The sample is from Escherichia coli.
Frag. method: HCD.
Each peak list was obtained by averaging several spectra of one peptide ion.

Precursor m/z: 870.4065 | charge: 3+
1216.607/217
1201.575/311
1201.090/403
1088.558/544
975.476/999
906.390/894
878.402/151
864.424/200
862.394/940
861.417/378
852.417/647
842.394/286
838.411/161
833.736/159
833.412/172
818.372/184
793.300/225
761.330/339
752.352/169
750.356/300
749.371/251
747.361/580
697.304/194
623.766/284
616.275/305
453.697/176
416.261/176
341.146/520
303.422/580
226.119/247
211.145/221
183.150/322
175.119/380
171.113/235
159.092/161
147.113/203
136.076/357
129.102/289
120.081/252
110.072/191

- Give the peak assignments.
    175.119 y1 +R
  416.261 y3 +QL
  747.361 y6 +SED
  862.394 y7 +D
  975.476 y8 +L
  1088.558 y9 +I
  1216.607 y10 +Q
  852.417 y14++
  793.300 b7
  906.390 b8 +L
  453.697 b8++
  623.766 b11++ +PQD
  697.304 b12++ +F
  761.330 b13++ +Q
  842.394 b8-CH4SO
  878.402 a8
  183.150 int. LP-CO
  211.145 int. LP
  226.119 int. PQ
  341.146 int. PQD
  616.275 int. PQDFQ
  110.072 immonium H
  120.081 immonium F

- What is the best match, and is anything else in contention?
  {"AHHM(ox)DANLPQDFQILDSEDQLR": 0.99}

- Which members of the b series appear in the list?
  b7, b8, b11, b12 and b13.